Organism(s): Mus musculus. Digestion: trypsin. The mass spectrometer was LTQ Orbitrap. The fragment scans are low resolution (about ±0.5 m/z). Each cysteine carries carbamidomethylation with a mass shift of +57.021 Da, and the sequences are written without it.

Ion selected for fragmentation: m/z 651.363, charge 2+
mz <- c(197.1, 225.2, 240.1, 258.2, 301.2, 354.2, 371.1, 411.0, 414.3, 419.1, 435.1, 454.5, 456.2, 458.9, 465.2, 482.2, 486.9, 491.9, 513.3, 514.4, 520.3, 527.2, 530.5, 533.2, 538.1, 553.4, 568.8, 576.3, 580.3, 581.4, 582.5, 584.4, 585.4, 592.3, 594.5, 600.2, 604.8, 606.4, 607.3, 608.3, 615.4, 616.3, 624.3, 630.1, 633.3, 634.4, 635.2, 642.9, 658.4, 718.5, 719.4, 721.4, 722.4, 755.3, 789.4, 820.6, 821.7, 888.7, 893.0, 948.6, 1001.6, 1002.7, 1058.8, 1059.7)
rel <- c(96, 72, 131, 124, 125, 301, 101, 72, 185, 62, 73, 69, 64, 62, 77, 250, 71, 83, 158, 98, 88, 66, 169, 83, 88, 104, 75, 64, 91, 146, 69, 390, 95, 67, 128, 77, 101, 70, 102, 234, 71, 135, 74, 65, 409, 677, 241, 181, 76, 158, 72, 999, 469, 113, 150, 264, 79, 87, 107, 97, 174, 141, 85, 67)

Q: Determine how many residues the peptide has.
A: Length: 12 residues.

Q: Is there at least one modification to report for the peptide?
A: Yes. Reportable: cyclisation to pyroglutamate on the N-terminus.

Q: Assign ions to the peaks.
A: y3 301.2; y4 414.3; y5 513.3; y6 584.4; y7 721.4; y8 820.6; y8^2+ 411.0; y9 948.6; b2 225.2; b3 354.2; b4 482.2; b5 581.4; b6 718.5; b7 789.4; b9 1001.6; b4-17 465.2; a5 553.4; b5 iso1 582.5; y6 iso1 585.4; b6 iso1 719.4; y7 iso1 722.4; y8 iso1 821.7; b9 iso1 1002.7

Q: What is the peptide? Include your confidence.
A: [Gln->pyro-Glu]-QLEQVHAVIGPK (prob. 0.99)

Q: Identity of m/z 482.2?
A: That peak, m/z 482.2, is b4: the first 4 residues (QLEQ), charge 1+.